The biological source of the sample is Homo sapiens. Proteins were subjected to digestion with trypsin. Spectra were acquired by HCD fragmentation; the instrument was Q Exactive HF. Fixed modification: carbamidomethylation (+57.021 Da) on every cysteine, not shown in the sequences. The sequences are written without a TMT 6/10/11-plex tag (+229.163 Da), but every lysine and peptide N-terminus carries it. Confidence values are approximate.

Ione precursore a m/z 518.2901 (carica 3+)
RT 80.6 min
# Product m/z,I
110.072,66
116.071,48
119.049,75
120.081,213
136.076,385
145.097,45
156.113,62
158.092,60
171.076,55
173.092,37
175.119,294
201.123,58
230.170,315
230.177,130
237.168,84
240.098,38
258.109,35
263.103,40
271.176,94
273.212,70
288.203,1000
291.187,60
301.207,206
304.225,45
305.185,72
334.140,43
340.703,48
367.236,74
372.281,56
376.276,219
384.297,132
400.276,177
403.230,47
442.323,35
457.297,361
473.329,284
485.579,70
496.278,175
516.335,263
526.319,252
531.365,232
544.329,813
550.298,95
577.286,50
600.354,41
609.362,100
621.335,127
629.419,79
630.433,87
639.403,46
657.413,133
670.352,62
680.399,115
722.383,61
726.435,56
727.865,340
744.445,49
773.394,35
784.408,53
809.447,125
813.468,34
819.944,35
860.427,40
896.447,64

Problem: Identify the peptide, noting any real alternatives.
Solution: AVGSISSTAFDIR 0.99

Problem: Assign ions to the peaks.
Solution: {"imm(F)": 120.08, "int. TA-CO": 145.10, "y1-NH3": 158.09, "int. TA": 173.09, "y1": 175.12, "int. SI": 201.12, "tag ion": 230.17, "int. FD": 263.10, "y2-NH3": 271.18, "a1": 273.21, "y2": 288.20, "b1": 301.21, "int. AFD": 334.14, "a2": 372.28, "b2": 400.28, "y3": 403.23, "b3": 457.30, "a4": 516.34, "b4-H2O": 526.32, "b4": 544.33, "y4": 550.30, "y5": 621.34, "a5": 629.42, "b5-H2O": 639.40, "b5": 657.41, "y6": 722.38, "b6-H2O": 726.44, "b6": 744.45, "b7-H2O": 813.47, "y8": 896.45}

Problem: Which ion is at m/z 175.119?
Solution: mz=175.119; ion=y1; description=the last residue (R), charge 1+

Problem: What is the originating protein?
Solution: Clustered mitochondria protein homolog (CLUH, O75153), residues 704 to 716.

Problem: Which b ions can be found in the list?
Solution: b1, b2, b3, b4, b5 and b6.